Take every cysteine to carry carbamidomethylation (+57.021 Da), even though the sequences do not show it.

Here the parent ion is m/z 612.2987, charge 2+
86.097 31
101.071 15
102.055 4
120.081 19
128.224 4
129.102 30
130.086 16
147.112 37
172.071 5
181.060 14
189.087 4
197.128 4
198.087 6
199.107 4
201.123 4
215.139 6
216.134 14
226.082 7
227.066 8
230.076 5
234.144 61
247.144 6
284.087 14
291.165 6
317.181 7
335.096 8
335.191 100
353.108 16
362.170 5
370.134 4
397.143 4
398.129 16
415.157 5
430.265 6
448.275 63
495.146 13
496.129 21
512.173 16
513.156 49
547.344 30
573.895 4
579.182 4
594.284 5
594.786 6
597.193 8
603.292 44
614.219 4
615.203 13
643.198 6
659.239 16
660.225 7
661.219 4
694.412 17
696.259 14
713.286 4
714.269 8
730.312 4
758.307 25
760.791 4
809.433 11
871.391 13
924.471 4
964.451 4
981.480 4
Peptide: QN[+0.9840]GNDFVITSK
Posterior probability: 0.95
Formula: C52H82N14O20 | Monoisotopic mass: 1222.5830 Da | Precursor mass error: -0.1 ppm | Explained intensity: 78% | Backbone bonds with an ion: 7 of 10
Identified fragments:
m/z 335.19: y(3)
m/z 448.28: y(4)
m/z 234.14: y(2)
m/z 513.16: b(5)-NH3
m/z 603.29: precursor-H2O++
m/z 147.11: y(1)
m/z 86.10: immonium L/I
m/z 129.10: y(1)-H2O
m/z 547.34: y(5)
m/z 758.31: b(7)-H2O
m/z 120.08: immonium F
m/z 694.41: y(6)
m/z 512.17: b(5)-H2O
m/z 130.09: y(1)-NH3
m/z 398.13: b(4)-NH3
m/z 659.24: b(6)-H2O
m/z 101.07: a(1)
m/z 216.13: y(2)-H2O
m/z 284.09: b(3)-NH3
m/z 871.39: b(8)-H2O
m/z 809.43: y(7)
m/z 227.07: b(2)-NH3
m/z 660.23: b(6)-NH3
m/z 226.08: b(2)-H2O
m/z 317.18: y(3)-H2O
m/z 430.27: y(4)-H2O
m/z 247.14: internal FV
m/z 215.14: internal IT
m/z 362.17: internal DFV
m/z 172.07: internal GN
m/z 230.08: internal ND
m/z 415.16: b(4)
m/z 197.13: internal IT-H2O
m/z 189.09: internal TS
m/z 397.14: b(4)-H2O

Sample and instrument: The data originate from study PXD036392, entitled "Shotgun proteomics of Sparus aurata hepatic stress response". Taxon: Sparus aurata. The digesting enzyme was trypsin. Analysis was carried out on Q Exactive.